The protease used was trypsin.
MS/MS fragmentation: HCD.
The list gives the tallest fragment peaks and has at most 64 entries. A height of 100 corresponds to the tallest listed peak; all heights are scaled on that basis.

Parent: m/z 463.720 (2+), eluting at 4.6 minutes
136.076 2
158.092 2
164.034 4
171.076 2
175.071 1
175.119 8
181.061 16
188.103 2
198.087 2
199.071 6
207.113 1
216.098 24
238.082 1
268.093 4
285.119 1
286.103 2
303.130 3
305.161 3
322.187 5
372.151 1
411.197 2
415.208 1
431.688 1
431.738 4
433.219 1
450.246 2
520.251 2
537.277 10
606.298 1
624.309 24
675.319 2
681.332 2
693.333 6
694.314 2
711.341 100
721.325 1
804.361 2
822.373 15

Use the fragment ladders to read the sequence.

Precursor: m/z 463.720; charge: 2+; neutral mass: 925.425 Da.

y-ion series, C-terminus onward, starting at 19.018 (water plus a proton):
y1 175.119: +156.101 = R
y2 322.187: +147.068 = F
y3 450.246: +128.059 = Q
y4 537.277: +87.031 = S
y5 624.309: +87.032 = S
y6 711.341: +87.032 = S
The whole peptide (MH+) lies 215.09 above the last y ion, matching perhaps N + T, or Q + S (order unknown)

b series, reading in from the N-terminus, initial value a proton (1.007):
b2 216.098: +215.091 = perhaps N + T, or Q + S (order unknown)
b3 303.130: +87.032 = S

Together the steps give [215.091 Da]SSSQFR, with each open stretch written as its mass.

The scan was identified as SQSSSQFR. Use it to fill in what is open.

215.091 = SQ (calculated 215.091)
Whole peptide: calculated 925.425 Da, measured 925.425.

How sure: almost certain, 99%
Labelled peaks:
* 158.092 = y1-NH3
* 175.071 = int SS
* 175.119 = y1
* 188.103 = a2
* 198.087 = b2-H2O
* 199.071 = b2-NH3
* 216.098 = b2
* 285.119 = b3-H2O
* 286.103 = b3-NH3
* 303.130 = b3
* 305.161 = y2-NH3
* 322.187 = y2
* 372.151 = b4-H2O
* 411.197 = y7-H2O 2+
* 433.219 = y3-NH3
* 450.246 = y3
* 520.251 = y4-NH3
* 537.277 = y4
* 606.298 = y5-H2O
* 624.309 = y5
* 693.333 = y6-H2O
* 694.314 = y6-NH3
* 711.341 = y6
* 822.373 = y7-NH3